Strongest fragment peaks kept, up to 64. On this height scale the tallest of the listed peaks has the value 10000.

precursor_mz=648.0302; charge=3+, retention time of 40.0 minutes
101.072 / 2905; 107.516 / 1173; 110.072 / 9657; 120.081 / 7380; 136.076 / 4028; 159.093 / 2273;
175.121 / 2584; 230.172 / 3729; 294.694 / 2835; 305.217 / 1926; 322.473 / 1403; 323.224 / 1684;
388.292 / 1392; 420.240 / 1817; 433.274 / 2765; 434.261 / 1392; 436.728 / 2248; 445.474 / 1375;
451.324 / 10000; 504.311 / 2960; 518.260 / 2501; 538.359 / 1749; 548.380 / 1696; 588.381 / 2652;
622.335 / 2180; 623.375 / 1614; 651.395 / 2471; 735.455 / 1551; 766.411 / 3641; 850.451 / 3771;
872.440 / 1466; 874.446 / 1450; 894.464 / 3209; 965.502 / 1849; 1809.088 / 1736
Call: (tmtpro)-QAFDQALEFHK(tmtpro), firm, 99%
Monoisotopic mass: 1941.0605 Da
Error: +4.2 ppm
Explained intensity: 55%
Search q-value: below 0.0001
Protein: AT-rich interactive domain-containing protein 4B (Arid4b, A2CG63)
Location: 247-257
Protein's organism: Mus musculus
Observed mass: 1941.069 Da
Order not fixed by the main ion series: F3-D4, L7-E8
Fragment matches:
- y1, 451.32
- y2, 588.38
- y2++, 294.69
- y3, 735.46
- b1, 433.27
- b2, 504.31
- b4, 766.41
- b5, 894.46
- b6, 965.50
- a3, 623.38
- imm(Q), 101.07
- imm(H), 110.07
- imm(F), 120.08
- cleaved tag, 305.22

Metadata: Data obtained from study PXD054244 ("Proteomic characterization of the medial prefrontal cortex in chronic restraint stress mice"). Organism(s): Mus musculus. The sample: material: medial prefrontal cortex. Proteolysis: trypsin. Instrument: Orbitrap Fusion Lumos.